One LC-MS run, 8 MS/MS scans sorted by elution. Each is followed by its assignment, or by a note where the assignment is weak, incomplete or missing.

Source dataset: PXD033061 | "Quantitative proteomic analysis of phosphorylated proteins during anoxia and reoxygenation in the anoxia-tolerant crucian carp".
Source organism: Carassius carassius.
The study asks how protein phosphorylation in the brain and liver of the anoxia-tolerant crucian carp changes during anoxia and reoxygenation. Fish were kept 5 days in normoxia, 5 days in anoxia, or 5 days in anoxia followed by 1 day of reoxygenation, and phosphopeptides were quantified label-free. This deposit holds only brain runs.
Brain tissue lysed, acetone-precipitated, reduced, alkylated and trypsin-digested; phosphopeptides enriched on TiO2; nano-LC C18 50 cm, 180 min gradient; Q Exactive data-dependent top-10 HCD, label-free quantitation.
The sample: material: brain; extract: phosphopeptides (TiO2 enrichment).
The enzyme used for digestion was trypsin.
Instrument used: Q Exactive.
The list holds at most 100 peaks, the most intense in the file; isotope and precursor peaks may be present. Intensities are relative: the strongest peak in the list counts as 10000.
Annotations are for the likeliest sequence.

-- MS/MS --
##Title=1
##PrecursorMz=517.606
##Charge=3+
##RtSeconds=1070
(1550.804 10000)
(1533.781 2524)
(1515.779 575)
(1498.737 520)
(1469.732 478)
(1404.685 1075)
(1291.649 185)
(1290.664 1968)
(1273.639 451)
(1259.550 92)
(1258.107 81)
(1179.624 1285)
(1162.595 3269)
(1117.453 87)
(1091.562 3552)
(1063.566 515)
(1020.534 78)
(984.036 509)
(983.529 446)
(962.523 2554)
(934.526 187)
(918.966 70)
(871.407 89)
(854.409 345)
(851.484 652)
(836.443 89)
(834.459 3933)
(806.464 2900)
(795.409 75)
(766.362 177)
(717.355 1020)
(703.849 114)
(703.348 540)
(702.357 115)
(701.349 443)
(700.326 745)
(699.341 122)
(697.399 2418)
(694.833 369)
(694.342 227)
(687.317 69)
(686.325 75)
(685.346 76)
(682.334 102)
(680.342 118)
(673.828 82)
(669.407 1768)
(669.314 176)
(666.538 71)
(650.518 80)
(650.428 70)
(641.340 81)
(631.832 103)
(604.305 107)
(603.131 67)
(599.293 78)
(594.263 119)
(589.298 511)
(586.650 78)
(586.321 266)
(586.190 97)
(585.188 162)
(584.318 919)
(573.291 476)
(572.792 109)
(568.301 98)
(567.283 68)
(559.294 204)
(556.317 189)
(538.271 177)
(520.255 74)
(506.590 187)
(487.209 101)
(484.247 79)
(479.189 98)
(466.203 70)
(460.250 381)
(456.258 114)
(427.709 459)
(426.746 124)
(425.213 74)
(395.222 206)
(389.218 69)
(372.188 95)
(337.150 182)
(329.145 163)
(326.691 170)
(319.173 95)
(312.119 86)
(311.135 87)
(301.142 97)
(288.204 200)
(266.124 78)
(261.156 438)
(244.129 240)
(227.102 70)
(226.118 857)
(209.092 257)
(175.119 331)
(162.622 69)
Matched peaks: {"261.156": "y2", "389.218": "y3", "460.250": "y4", "589.298": "y5", "717.355": "y6", "854.409": "y7", "427.709": "y7^2+", "484.247": "y8^2+", "456.258": "b4", "584.318": "b5", "697.399": "b6", "834.459": "b7", "962.523": "b8", "1091.562": "b9", "1162.595": "b10", "1290.664": "b11", "1404.685": "b12", "244.129": "y2-NH3", "372.188": "y3-NH3", "699.341": "y6-H2O", "700.326": "y6-NH3", "682.334": "y11-NH3^2+", "567.283": "b5-NH3", "572.792": "b10-H2O^2+", "573.291": "b10-NH3^2+", "1273.639": "b11-NH3", "694.342": "b12-NH3^2+", "669.407": "a6", "806.464": "a7", "934.526": "a8", "1063.566": "a9", "1550.804": "parent", "266.124": "int. HQ", "311.135": "int. QEA-H2O", "329.145": "int. QEA", "466.203": "int. HQEA"}
Top candidate: GLREQLHQEAQNK
Certainty: 99%
Mods: none
Formula: C64H107N23O22
Stretches of unproven order: G1-E4

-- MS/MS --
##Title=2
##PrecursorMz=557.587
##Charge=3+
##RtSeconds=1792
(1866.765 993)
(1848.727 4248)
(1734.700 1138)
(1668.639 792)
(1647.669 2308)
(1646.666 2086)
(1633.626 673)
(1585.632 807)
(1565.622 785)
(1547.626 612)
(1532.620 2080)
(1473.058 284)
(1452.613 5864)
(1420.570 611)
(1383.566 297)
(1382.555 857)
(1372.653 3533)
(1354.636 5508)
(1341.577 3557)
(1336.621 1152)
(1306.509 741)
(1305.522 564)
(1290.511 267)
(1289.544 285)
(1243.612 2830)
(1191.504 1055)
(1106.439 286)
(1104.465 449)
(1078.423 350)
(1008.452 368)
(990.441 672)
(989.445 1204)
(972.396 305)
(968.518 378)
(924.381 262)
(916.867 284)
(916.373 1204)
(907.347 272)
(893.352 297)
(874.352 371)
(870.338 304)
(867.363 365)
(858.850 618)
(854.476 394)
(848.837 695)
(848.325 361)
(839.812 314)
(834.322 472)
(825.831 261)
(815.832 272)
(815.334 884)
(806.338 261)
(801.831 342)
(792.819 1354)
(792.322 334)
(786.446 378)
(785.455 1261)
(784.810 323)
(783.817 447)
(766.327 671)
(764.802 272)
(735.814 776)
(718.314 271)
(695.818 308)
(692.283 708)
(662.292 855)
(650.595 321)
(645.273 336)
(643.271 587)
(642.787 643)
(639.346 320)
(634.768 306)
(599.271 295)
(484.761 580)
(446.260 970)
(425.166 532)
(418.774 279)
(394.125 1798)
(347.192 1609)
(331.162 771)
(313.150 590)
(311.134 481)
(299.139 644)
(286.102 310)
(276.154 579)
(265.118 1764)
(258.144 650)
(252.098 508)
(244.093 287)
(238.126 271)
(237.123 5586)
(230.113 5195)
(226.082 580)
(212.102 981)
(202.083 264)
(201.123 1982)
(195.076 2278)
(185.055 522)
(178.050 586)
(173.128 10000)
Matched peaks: {"276.154": "y2", "347.192": "y3", "446.260": "y4", "785.455": "y7", "599.271": "y10^2+", "642.787": "y11^2+", "1341.577": "y12", "735.814": "y13^2+", "201.123": "b2", "258.144": "y2-H2O", "854.476": "y8-H3PO4", "968.518": "y9-H3PO4", "484.761": "y9-H3PO4^2+", "1243.612": "y12-H3PO4", "662.292": "y12-H2O^2+", "1372.653": "y13-H3PO4", "1452.613": "y13-H2O", "173.128": "a2", "639.346": "int. PNKVAE"}
Top candidate: SLEGSMNS(+79.97)PNKVAEK
Certainty: 99%
Mods: phosphorylation on S8
Formula: C65H112N19O28PS
Stretches of unproven order: S1-L2, M6-S8, P9-K11, E14-K15

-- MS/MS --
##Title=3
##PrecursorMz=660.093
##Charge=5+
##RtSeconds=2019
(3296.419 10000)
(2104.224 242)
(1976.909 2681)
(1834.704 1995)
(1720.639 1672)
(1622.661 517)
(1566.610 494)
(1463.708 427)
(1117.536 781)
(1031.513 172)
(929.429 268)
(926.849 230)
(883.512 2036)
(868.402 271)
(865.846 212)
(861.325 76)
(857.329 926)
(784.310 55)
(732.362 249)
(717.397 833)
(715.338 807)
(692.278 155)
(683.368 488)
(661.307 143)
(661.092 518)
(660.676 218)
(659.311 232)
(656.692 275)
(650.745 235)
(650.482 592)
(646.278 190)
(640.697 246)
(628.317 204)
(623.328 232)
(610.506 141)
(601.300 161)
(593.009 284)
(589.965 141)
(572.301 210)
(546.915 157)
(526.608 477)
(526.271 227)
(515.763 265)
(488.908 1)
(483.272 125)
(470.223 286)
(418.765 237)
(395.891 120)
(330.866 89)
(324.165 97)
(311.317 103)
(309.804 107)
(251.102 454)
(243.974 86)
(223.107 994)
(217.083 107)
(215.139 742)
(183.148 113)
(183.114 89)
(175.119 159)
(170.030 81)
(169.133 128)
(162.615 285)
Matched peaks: {"175.119": "y1", "717.397": "y6", "515.763": "y9^2+", "1117.536": "y10", "623.328": "y11^2+", "1463.708": "y13", "732.362": "y13^2+", "526.271": "y14^3+", "715.338": "b7", "929.429": "b9", "1720.639": "b15", "1622.661": "b15-H3PO4", "656.692": "parent-NH3^5+", "3296.419": "parent"}
Top candidate: GRLDSADVDHS(+79.97)ENEDISMKSPSETEKPSR
Certainty: 90%
Mods: phosphorylation on S11
Formula: C129H211N40O57PS
Stretches of unproven order: G1-D7, V8-D9, H10-D15, S17-M18, P21-E23, T24-S28

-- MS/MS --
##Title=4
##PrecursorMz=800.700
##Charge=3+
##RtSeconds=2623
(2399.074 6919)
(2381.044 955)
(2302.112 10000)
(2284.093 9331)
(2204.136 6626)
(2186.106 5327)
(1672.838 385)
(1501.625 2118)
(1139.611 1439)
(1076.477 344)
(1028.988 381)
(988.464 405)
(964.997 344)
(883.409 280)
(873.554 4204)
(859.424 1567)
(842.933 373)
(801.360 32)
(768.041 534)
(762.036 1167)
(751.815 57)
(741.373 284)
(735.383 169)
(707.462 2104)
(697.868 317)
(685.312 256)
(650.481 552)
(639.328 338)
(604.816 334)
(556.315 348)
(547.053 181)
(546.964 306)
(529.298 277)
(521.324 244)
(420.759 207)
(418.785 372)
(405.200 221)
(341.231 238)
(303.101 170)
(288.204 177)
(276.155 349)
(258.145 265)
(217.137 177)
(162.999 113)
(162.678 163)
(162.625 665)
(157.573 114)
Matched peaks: {"276.155": "y2", "405.200": "y3", "341.231": "b3", "707.462": "b6", "1139.611": "b10", "258.145": "y2-H2O", "1076.477": "y10-H2O", "873.554": "b8-H3PO4", "521.324": "b10-H3PO4^2+", "604.816": "b11-H3PO4^2+", "697.868": "b13-H3PO4^2+", "768.041": "parent-H3PO4^3+"}
Top candidate: IARPIRPS(+79.97)PAS(+79.97)SVESATDEEK
Certainty: 70%
Alternative assignments: IARPIRPS(+79.97)PASS(+79.97)VESATDEEK (15%); other (15%)
Positional isomers that this scan does not fully resolve.

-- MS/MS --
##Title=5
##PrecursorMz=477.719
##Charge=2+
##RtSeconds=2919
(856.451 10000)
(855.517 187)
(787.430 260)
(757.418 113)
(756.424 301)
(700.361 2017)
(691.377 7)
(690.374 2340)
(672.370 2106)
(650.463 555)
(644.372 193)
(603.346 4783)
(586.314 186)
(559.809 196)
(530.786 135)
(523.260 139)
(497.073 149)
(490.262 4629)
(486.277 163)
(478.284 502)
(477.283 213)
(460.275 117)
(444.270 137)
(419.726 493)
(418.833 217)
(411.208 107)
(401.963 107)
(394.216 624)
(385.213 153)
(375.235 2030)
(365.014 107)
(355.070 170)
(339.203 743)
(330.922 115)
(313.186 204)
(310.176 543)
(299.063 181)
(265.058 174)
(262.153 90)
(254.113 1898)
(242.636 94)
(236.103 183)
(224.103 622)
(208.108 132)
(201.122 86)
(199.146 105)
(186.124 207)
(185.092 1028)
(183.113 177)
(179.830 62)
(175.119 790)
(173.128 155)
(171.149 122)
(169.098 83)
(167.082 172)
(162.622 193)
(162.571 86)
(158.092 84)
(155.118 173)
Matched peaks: {"175.119": "y1", "375.235": "y3", "490.262": "y4", "603.346": "y5", "690.374": "y6", "787.430": "y7", "394.216": "y7^2+", "265.058": "b2", "158.092": "y1-NH3", "586.314": "y5-NH3", "672.370": "y6-H2O", "385.213": "y7-H2O^2+", "167.082": "b2-H3PO4", "254.113": "b3-H3PO4", "173.128": "int. SI-CO", "183.113": "int. SI-H2O", "185.092": "int. PS", "201.122": "int. SI", "691.377": "y6 isotope"}
Top candidate: S(+79.97)PSIDSIR
Certainty: 99%
Mods: phosphorylation on S1
Formula: C36H64N11O17P
Stretches of unproven order: S6-I7

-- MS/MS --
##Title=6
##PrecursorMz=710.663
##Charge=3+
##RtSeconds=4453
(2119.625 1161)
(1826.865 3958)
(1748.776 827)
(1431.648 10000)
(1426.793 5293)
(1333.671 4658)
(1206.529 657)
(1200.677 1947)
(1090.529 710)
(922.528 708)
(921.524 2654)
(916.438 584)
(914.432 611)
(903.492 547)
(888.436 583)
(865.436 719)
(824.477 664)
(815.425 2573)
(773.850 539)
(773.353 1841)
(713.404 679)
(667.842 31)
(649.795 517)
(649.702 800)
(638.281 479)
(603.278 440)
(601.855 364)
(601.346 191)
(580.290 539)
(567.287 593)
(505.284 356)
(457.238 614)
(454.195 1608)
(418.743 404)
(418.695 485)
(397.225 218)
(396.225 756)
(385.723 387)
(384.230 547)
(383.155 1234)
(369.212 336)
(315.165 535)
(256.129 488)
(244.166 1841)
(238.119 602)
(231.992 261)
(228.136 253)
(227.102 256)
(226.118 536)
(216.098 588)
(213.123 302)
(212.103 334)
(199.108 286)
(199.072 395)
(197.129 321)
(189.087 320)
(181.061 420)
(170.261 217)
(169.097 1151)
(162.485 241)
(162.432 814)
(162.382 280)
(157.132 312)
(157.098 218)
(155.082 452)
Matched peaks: {"244.166": "y2", "638.281": "y5", "888.436": "y7", "603.278": "y10^2+", "1431.648": "y12", "773.353": "y13^2+", "1826.865": "y16", "157.098": "y3-H3PO4^2+", "1333.671": "y12-H3PO4", "199.072": "b2-H2O", "383.155": "b4-H2O", "454.195": "b5-H2O", "567.287": "b6-H2O", "189.087": "a2", "169.097": "int. PA", "199.108": "int. PE-CO", "212.103": "int. NP", "227.102": "int. PE", "228.136": "int. LN", "238.119": "int. SPA-H2O", "256.129": "int. SPA", "369.212": "int. SPAL", "396.225": "int. PALN", "397.225": "int. PALN isotope", "773.850": "y13^2+ isotope"}
Top candidate: ESSPALNPETDTHILNS(+79.97)PK
Certainty: 90%
Mods: phosphorylation on S17
Formula: C87H141N24O36P
Stretches of unproven order: E1-S3, P4-L6, P8-E9, T10-T12, H13-I14, L15-S17, P18-K19

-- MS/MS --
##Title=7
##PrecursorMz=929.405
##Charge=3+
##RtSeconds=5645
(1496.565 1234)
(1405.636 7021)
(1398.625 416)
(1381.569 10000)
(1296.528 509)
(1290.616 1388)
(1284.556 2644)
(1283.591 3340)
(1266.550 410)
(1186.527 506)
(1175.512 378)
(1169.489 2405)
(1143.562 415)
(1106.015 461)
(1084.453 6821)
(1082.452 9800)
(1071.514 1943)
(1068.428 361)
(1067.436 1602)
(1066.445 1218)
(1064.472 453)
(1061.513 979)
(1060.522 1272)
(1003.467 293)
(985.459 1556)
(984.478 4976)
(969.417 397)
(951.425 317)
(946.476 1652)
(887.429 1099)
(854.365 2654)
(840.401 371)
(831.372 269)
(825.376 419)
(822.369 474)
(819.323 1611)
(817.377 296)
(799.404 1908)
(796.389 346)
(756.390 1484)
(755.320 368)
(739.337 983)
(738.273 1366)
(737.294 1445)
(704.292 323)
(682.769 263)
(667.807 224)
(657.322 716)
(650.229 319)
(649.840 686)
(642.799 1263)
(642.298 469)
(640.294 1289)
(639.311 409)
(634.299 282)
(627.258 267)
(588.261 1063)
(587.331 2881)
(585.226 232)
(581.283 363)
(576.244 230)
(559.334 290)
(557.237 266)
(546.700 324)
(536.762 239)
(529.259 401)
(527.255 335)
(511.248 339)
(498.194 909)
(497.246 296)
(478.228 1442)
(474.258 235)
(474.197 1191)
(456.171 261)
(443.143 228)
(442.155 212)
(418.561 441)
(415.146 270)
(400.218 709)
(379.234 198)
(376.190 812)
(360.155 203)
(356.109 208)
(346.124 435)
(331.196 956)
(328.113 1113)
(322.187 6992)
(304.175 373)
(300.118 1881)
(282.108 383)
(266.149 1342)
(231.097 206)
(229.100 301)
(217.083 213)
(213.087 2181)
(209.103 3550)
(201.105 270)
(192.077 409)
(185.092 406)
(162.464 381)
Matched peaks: {"331.196": "y3", "498.194": "y4", "854.365": "y7", "1082.452": "y9", "1169.489": "y10", "1381.569": "y12", "209.103": "b2", "322.187": "b3", "587.331": "b6", "799.404": "b8", "946.476": "b9", "1060.522": "b10", "581.283": "b11^2+", "1290.616": "b12", "1405.636": "b13", "400.218": "y4-H3PO4", "529.259": "y5-H3PO4", "657.322": "y6-H3PO4", "738.273": "y6-NH3", "756.390": "y7-H3PO4", "887.429": "y8-H3PO4", "984.478": "y9-H3PO4", "1071.514": "y10-H3PO4", "576.244": "y10-H2O^2+", "1283.591": "y12-H3PO4", "642.298": "y12-H3PO4^2+", "682.769": "y12-NH3^2+", "1398.625": "y13-H3PO4", "304.175": "b3-H2O", "1143.562": "b11-H2O", "559.334": "a6", "185.092": "int. SP", "201.105": "int. PM-CO", "213.087": "int. PD", "229.100": "int. PM", "231.097": "int. TE", "266.149": "int. PPA", "282.108": "int. PDS-H2O", "300.118": "int. PDS", "328.113": "int. DPD", "346.124": "int. TED", "360.155": "int. PDF", "379.234": "int. LPPA", "415.146": "int. DPDS", "474.197": "int. PDFN", "478.228": "int. PPAPD", "704.292": "int. PDFNTE"}
Top candidate: AHLPPAPDFNTEDPDSPMVQES(+79.97)PSK
Certainty: 98%
Mods: phosphorylation on S22
Formula: C117H177N30O45PS
Stretches of unproven order: A1-H2, P4-A6, P7-D8, P14-D15, P17-M18, V19-E21, P23-K25

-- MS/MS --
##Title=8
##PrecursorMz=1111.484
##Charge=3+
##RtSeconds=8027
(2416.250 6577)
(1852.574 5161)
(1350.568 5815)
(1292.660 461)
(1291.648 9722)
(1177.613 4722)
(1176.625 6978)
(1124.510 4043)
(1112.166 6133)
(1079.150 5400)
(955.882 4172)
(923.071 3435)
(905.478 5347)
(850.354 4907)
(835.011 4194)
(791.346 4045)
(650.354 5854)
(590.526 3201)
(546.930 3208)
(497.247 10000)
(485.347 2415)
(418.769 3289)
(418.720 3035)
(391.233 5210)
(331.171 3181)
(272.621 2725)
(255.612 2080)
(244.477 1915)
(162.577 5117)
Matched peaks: {"391.233": "y3", "905.478": "y8", "1176.625": "y11", "1291.648": "y12", "1124.510": "y20^2+", "331.171": "b3", "791.346": "b7", "955.882": "b16^2+", "1350.568": "b24^2+", "497.247": "b5-H3PO4", "850.354": "b15-H3PO4^2+", "1292.660": "y12 isotope"}
Top candidate: SSRPS(+79.97)PVYMHTEDDDLMDSALTGNLEPFK
Certainty: 85%
Alternative assignments: other (15%)
Mods: phosphorylation on S5
Formula: C139H215N36O53PS2
Stretches of unproven order: S1-R3, P4-V7, Y8-M9, H10-L16, S19-L21, T22-N24, L25-E26, P27-K29